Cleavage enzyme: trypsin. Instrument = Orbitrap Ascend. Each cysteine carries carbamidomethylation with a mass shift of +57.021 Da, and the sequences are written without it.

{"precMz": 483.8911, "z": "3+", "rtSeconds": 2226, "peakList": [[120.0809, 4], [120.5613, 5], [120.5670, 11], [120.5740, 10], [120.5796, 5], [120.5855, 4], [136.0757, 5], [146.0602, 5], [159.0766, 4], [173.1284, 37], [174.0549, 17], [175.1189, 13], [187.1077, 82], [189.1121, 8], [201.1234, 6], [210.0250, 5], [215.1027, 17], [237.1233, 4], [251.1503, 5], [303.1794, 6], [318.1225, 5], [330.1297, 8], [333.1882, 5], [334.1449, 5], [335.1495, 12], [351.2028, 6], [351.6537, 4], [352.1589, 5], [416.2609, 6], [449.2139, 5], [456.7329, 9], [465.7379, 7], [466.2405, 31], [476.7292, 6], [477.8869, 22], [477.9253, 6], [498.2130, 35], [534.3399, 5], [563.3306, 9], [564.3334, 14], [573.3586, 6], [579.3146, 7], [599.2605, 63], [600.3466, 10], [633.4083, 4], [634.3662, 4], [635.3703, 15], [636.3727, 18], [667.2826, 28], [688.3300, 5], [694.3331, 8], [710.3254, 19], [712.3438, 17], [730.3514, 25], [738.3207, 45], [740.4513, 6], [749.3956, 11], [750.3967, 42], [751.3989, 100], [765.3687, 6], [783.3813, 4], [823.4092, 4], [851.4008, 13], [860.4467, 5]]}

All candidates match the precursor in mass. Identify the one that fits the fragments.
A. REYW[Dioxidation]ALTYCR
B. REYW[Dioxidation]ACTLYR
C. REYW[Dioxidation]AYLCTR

A

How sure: 0.90
Fragment ions: 136.08 imm(Y), 175.12 y1, 318.12 y2-NH3, 334.14 b4 2+, 335.15 y2, 449.21 b3, 476.73 b7 2+, 477.89 parent-H2O 3+, 498.21 y3, 599.26 y4, 667.28 b4, 694.33 y5-H2O, 710.33 a5, 712.34 y5, 738.32 b5, 765.37 y6-H2O, 783.38 y6, 823.41 a6, 851.40 b6